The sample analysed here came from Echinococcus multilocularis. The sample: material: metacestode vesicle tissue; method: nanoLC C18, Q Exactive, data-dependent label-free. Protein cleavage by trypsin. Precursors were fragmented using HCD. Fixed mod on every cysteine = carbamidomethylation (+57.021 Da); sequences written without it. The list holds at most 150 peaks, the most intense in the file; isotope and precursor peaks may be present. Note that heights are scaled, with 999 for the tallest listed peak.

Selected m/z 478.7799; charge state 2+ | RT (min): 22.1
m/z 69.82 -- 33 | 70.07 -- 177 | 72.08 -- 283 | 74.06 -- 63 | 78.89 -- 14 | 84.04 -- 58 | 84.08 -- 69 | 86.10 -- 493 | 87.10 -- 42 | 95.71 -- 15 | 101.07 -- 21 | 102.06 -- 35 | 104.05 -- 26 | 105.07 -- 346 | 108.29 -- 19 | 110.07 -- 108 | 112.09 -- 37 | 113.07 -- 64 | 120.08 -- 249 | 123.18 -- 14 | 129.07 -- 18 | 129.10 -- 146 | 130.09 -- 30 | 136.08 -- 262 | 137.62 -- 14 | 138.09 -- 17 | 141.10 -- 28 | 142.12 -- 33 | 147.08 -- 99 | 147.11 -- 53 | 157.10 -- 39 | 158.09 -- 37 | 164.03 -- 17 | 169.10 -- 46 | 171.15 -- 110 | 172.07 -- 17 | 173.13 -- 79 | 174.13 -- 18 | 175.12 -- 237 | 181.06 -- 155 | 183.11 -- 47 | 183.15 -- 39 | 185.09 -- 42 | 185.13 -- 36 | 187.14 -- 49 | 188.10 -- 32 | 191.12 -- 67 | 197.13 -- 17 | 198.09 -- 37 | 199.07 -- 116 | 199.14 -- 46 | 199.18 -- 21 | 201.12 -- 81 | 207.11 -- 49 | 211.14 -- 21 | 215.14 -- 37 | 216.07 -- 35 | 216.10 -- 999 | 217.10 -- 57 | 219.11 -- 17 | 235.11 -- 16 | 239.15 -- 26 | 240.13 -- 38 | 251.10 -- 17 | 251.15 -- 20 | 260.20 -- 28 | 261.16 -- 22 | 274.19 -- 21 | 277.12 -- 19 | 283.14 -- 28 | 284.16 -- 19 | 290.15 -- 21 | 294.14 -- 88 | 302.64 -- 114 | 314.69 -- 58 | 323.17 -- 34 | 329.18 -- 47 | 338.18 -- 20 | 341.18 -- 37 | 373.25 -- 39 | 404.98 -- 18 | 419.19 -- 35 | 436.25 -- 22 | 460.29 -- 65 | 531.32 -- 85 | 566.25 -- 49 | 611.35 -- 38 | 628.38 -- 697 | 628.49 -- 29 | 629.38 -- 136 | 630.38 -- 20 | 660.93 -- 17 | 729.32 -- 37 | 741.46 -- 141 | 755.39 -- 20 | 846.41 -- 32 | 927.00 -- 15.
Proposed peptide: SQLPAATLR, 0.99
Molecular formula: C41H73N13O13 | Calculated mass: 955.5451 Da | Matched intensity: 52% | Backbone bonds with an ion: 5 of 8 | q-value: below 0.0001 | Taxon: Echinococcus multilocularis | Observed mass: 955.545 Da | Residues whose order the peaks leave open: S1-Q2, A6-L8
Identified fragments: imm. P at 70.07, imm. T at 74.06, imm. Q-NH3 at 84.04, imm. L/I at 86.10, imm. L/I M+1 at 87.10, imm. Q at 101.07, imm. R-NH3 at 112.09, int(PA-CO) at 141.10, y(1)-NH3 at 158.09, int(PA) at 169.10, y(1) at 175.12, int(LP-CO) at 183.15, int(TL-CO) at 187.14, a(2) at 188.10, int(TL-H2O) at 197.13, b(2)-H2O at 198.09, b(2)-NH3 at 199.07, int(LP) at 211.14, int(TL) at 215.14, b(2) at 216.10, b(2) M+1 at 217.10, int(PAA) at 240.13, y(6)²⁺ at 314.69, b(3) at 329.18, int(PAAT) at 341.18, y(4) at 460.29, y(5) at 531.32, y(6)-NH3 at 611.35, y(6) at 628.38, y(6) M+1 at 629.38, y(6) M+2 at 630.38, y(7) at 741.46